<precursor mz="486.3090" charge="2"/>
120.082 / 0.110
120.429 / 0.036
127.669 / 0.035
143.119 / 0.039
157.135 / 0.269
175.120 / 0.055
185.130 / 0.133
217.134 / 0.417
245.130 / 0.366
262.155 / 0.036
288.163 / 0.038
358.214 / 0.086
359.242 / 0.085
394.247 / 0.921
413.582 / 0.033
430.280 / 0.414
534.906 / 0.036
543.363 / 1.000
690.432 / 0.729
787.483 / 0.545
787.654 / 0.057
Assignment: LAPFLALAR - very strong
Modified residues: none; Elemental formula: C47H78N12O10; Backbone bonds with an ion: 6 of 8; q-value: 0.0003; Source protein: DNA 3'-5' helicase (C3Y92_04910, A0A4P6HHW3); Residues: 307-315; Precursor neutral mass: 970.603 Da; Residues whose order the peaks leave open: L1-A2, L7-A8
Fragment annotation:
543.363: y5
394.247: y7++
690.432: y6
787.483: y7
217.134: int. PF-CO
430.280: y4
245.130: int. PF
157.135: a2
185.130: b2
120.082: immonium F
358.214: int. PFL
359.242: y3
175.120: y1

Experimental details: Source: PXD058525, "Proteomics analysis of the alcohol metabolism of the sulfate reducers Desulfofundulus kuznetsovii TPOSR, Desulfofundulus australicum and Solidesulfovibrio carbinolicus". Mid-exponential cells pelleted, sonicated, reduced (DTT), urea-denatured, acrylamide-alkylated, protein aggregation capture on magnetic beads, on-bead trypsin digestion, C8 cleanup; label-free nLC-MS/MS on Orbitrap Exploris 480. The sample: material: cells; genotype: wild type; treatment: electron donor: methanol; dose: 20 mM; medium: sulfate basal medium with cobalt and vitamin B12; time: mid-exponential phase. Protein digestion was performed with trypsin. MS/MS on Orbitrap Exploris 480, fragmentation by HCD.